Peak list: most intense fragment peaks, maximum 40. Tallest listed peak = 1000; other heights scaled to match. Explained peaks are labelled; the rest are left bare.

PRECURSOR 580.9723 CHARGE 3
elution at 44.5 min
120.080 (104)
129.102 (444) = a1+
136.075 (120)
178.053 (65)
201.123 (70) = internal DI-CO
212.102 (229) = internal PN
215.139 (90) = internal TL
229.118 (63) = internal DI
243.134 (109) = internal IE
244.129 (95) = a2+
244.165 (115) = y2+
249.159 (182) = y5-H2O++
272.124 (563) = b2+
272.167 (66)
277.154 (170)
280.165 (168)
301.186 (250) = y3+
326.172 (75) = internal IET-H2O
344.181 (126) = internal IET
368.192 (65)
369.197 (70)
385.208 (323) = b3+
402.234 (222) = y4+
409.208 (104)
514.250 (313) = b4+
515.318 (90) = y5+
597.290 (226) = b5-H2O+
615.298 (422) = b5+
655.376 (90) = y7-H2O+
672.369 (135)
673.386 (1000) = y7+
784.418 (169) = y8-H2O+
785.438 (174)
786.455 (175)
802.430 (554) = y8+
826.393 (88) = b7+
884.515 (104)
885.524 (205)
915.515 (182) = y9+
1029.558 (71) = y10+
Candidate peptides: {"[Carbamidomethyl]-VDIETPNLEGTLTGPK": "moderate", "VD[Carbamidomethyl]IETPNLEGTLTGPK": "very low"}
The fragments leave the site open.
Neutral mass: 1739.895 Da

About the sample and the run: Source organism: Mus musculus. Sample conditions: material: keratinocytes; genotype: Cre-inducible TurboID-MAP3K1 transgenic. The digest was prepared with trypsin. The peptide ions were fragmented by HCD; the mass spectrometer was Orbitrap Eclipse.